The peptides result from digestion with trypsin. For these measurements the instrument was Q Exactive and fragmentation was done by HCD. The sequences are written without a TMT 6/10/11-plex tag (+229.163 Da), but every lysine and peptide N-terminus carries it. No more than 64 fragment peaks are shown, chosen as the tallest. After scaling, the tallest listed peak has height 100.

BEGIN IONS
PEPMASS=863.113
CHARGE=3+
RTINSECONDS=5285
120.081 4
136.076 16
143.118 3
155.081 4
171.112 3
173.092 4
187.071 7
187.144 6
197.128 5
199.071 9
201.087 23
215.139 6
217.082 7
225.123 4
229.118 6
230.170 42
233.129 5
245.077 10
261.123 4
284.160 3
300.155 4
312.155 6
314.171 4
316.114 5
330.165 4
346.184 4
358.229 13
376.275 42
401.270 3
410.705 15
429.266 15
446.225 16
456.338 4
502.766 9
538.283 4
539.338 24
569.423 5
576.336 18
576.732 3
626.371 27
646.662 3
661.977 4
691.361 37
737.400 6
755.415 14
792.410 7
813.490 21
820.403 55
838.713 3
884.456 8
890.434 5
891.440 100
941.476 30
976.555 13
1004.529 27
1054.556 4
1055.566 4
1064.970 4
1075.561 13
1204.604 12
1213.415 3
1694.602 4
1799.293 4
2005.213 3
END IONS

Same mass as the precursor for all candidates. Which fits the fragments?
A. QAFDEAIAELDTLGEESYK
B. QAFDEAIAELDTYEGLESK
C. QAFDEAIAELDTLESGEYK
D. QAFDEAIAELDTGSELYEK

A

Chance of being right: 99%
Fragment matches: 891.440: b6, 820.403: b5, 230.170: cleaved tag, 376.275: y1, 691.361: b4, 941.476: y6, 626.371: y3, 1004.529: b7, 539.338: y2, 201.087: EA internal, 576.336: b3, 136.076: immonium Y, 429.266: b2, 755.415: y4, 358.229: b1, 1075.561: b8, 1204.604: b9, 245.077: DE internal, 199.071: DT-18 internal, 884.456: y5, 217.082: DT internal, 187.071: GE internal, 792.410: y12^2, 312.155: LDT-18 internal, 187.144: TL-28 internal, 229.118: LD internal, 215.139: TL internal, 737.400: y4-18, 197.128: TL-18 internal, 316.114: DEA internal, 300.155: LGE internal, 173.092: EA-28 internal, 1055.566: y7 isotope, 1054.556: y7, 314.171: EAI internal, 120.081: immonium F, 330.165: LDT internal, 143.118: LG-28 internal, 401.270: a2, 171.112: LG internal